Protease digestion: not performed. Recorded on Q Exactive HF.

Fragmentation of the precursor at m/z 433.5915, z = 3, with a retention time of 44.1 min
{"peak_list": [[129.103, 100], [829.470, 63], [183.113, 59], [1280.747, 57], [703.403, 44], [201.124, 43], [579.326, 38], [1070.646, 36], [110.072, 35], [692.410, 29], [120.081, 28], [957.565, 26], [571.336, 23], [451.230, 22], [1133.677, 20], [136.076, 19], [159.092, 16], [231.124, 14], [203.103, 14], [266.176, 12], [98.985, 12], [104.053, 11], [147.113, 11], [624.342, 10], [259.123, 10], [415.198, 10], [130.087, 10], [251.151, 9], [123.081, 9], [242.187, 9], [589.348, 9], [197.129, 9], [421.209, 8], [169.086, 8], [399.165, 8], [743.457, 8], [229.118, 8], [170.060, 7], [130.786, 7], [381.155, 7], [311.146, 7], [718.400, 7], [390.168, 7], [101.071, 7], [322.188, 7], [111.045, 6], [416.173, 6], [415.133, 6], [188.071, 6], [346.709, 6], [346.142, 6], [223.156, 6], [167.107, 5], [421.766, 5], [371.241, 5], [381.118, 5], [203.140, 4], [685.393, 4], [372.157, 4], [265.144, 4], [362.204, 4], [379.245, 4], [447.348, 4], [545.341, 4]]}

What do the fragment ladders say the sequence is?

The precursor's neutral mass is 1297.753 Da, given m/z 433.5915 and charge 3+.

For the y series, read from the C-terminus and start from water plus a proton (19.018):
y2 322.188: +303.170 = a gap (could be F + R, in either order)
y3 451.230: +129.042 = E
y4 579.326: +128.096 = K
y5 692.410: +113.084 = L/I
y6 829.470: +137.060 = H
y7 957.565: +128.095 = K
y8 1070.646: +113.081 = L/I
Subtracting the last y ion from MH+: 228.11 = a gap (could be D + L/I, or E + V, in either order)

b series, reading in from the N-terminus, initial value a proton (1.007):
b2 229.118: +228.111 = a gap (could be D + L/I, or E + V, or M + P, in either order)
b ion 1133.677: +904.559 = an open gap
The whole peptide (MH+ - H2O) lies 147.07 above the last b ion, matching F

Across the two ladders, b 1133.677 to the complement of y 322.188: 156.10 = R

These singly charged ions give only part of the sequence: [228.111 Da]LKHLKERF. Read L as L or I.

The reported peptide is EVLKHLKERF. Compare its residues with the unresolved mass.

228.111 = EV (calculated 228.111)
Calculated mass 1297.751 Da; observed 1297.753 Da.

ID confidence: 99%
Matched peaks: 110.072 [imm H], 120.081 [imm F], 201.124 [a2+], 223.156 [int(HL-CO)], 229.118 [b2+], 242.187 [int(LK)], 251.151 [int(HL)], 322.188 [y2+], 346.709 [y5++], 379.245 [int(LKH)], 451.230 [y3+], 579.326 [y4+], 589.348 [b5-H2O+], 692.410 [y5+], 829.470 [y6+], 957.565 [y7+], 1070.646 [y8+], 1133.677 [b9+]